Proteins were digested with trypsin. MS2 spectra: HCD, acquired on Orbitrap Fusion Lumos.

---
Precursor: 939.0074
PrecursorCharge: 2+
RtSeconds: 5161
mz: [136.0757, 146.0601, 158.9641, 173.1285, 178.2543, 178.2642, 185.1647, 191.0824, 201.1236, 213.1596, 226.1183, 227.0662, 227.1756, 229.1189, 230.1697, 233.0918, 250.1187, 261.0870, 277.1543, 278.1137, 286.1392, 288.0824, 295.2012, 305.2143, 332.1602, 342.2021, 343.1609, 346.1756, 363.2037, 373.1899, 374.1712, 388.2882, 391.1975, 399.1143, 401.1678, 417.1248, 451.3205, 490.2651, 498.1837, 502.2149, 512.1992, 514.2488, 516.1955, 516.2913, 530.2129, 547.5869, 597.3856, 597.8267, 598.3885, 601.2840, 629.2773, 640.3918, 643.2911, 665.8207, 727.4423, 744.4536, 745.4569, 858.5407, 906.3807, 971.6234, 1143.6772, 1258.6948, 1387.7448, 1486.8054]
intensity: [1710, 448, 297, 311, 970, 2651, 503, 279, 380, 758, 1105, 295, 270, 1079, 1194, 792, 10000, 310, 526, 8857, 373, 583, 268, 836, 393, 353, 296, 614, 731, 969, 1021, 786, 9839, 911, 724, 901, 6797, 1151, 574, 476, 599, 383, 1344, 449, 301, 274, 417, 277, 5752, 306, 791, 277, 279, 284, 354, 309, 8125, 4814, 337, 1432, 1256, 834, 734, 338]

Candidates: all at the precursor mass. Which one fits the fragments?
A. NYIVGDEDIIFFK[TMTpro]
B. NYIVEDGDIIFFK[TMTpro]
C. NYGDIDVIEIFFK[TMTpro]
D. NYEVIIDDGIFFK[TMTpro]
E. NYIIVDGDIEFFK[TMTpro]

NYIVEDGDIIFFK[TMTpro], listed as B. How many b and y ions does each candidate match? 11 for A, 13 for B, 5 for C, 6 for D and 6 for E.

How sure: secure
Ions assigned:
- imm Y, 136.0757
- int(IV-CO), 185.1647
- int(VE-CO), 201.1236
- int(IV), 213.1596
- int(II), 227.1756
- int(VE), 229.1189
- a(2), 250.1187
- b(2)-NH3, 261.0870
- int(YI), 277.1543
- b(2), 278.1137
- int(GDI), 286.1392
- int(DGD), 288.0824
- intact tag, 305.2143
- int(IVE), 342.2021
- a(3), 363.2037
- b(3)-H2O, 373.1899
- b(3)-NH3, 374.1712
- b(3), 391.1975
- int(VEDG), 401.1678
- int(EDGD), 417.1248
- y(1), 451.3205
- b(4), 490.2651
- y(2), 598.3885
- y(3)-H2O, 727.4423
- y(3), 745.4569
- y(4), 858.5407
- b(8), 906.3807
- y(5), 971.6234
- y(7), 1143.6772
- y(8), 1258.6948
- y(9), 1387.7448
- y(10), 1486.8054